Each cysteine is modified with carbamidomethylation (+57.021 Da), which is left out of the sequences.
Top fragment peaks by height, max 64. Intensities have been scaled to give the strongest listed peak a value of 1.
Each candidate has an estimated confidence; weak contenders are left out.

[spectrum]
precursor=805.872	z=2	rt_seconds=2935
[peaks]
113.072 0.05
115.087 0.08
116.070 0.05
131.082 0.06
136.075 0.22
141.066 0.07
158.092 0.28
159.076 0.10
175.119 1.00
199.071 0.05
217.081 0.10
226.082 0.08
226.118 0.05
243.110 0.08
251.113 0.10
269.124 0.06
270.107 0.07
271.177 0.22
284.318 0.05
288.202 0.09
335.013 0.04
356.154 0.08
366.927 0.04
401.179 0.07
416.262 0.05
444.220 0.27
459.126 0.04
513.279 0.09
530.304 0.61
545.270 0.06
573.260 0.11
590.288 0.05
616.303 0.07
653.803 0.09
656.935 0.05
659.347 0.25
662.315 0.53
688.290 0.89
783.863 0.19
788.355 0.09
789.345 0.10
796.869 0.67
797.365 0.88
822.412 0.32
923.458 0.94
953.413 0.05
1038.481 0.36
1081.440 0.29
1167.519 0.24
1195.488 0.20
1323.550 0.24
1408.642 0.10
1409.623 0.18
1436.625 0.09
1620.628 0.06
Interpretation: ASEREDTYENQIR
How sure: almost certain, 99%
Modifications: none
Elemental formula: C65H103N21O27
Calculated mass: 1609.7332 Da
Species: Nematostella vectensis
Precursor neutral mass: 1609.729 Da
Order taken from the database: A1-S2
Matched peaks:
131.08	a2
136.08	imm(Y)
141.07	b2-H2O
158.09	y1-NH3
159.08	b2
175.12	y1
199.07	SE-H2O internal
217.08	SE internal
243.11	NQ internal
270.11	b3-H2O
271.18	y2-NH3
288.20	y2
401.18	RED internal
416.26	y3
444.22	b4
513.28	y4-NH3
530.30	y4
545.27	a5
573.26	b5
653.80	y10-NH3++
659.35	y5
662.32	y10++
688.29	b6
789.35	b7
796.87	p-H2O++
797.37	p-NH3++
822.41	y6
923.46	y7
1038.48	y8
1081.44	b9
1167.52	y9
1195.49	b10
1323.55	b11
1408.64	a12
1436.63	b12

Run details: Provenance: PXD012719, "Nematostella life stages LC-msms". The sample was sourced from Nematostella vectensis. Enzyme used for proteolysis: trypsin. Fragmentation: HCD; instrument: Q Exactive.